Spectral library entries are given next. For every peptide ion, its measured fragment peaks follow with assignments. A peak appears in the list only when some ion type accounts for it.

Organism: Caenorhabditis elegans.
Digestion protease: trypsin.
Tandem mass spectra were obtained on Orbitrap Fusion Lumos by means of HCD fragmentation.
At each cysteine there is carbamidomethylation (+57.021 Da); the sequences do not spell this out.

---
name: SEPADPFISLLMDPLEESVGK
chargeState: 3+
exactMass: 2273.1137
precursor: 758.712
m_z: [120.081, 189.088, 201.124, 217.082, 245.129, 284.125, 358.214, 360.158, 390.238, 429.734, 519.280, 641.329, 648.324, 744.321, 858.459, 926.428, 973.487, 1104.531, 1217.609, 1417.715]
ab: [127, 314, 123, 249, 220, 356, 160, 193, 107, 238, 146, 229, 191, 102, 999, 116, 468, 622, 357, 121]
annotation: ["imm F", "a2", "internal IS", "b2", "internal PF", "internal PAD", "internal PFI", "internal DPF", "y4", "y8++", "y5", "internal PADPFI", "y6", "b7", "y8", "b9-H2O", "y9", "y10", "y11", "y13"]
Probability correct: 0.99

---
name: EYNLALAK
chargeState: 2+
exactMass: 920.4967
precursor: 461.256
m_z: [129.103, 130.087, 136.076, 147.114, 157.135, 185.129, 200.141, 201.124, 218.151, 228.136, 256.167, 265.120, 275.104, 278.115, 298.215, 299.173, 331.236, 389.148, 402.274, 412.258, 502.233, 515.358, 573.269, 612.375, 629.401, 792.464]
ab: [150, 100, 363, 327, 65, 134, 218, 45, 779, 221, 48, 612, 319, 55, 65, 311, 533, 999, 988, 122, 220, 422, 62, 275, 681, 87]
annotation: ["y1-H2O", "y1-NH3", "imm Y", "y1", "internal LA-CO", "internal LA", "y2-H2O", "y2-NH3", "y2", "internal NL", "internal ALA", "a2", "b2-H2O", "internal YN", "internal LAL", "internal NLA", "y3", "b3-H2O", "y4", "internal NLAL", "b4-H2O", "y5", "b5-H2O", "y6-NH3", "y6", "y7"]
Probability correct: 0.99

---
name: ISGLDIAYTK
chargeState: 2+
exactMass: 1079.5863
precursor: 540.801
m_z: [129.103, 136.077, 147.114, 173.130, 201.125, 240.137, 248.162, 258.147, 300.158, 373.174, 411.228, 482.265, 486.258, 595.351, 710.377, 823.468, 880.482, 949.498, 967.514]
ab: [47, 103, 62, 247, 277, 91, 91, 60, 37, 67, 207, 163, 41, 157, 285, 58, 633, 72, 999]
annotation: ["y1-H2O", "imm Y", "y1", "a2", "b2", "b3-H2O", "y2", "b3", "internal DIA", "internal SGLD", "y3", "y4", "b5", "y5", "y6", "y7", "y8", "y9-H2O", "y9"]
Probability correct: 0.99

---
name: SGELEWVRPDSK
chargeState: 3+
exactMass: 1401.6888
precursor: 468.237
m_z: [117.066, 129.102, 145.061, 147.113, 159.092, 187.072, 215.140, 216.135, 234.145, 243.134, 256.093, 274.104, 300.156, 369.187, 444.242, 446.226, 499.759, 508.763, 565.305, 602.328, 629.826, 658.337, 701.395, 870.443, 887.474, 1016.517, 1129.597]
ab: [175, 196, 348, 162, 161, 228, 446, 93, 999, 247, 93, 269, 95, 91, 237, 165, 197, 324, 399, 336, 109, 197, 503, 112, 902, 500, 92]
annotation: ["a2", "y1-H2O", "b2", "y1", "imm W", "internal GE", "internal EL-CO", "y2-H2O", "y2", "internal EL", "b3-H2O", "b3", "internal GEL", "internal RPD", "y7++", "y4", "y8-H2O++", "y8++", "y9++", "y5", "y10++", "y11++", "y6", "y7-NH3", "y7", "y8", "y9"]
Probability correct: 0.99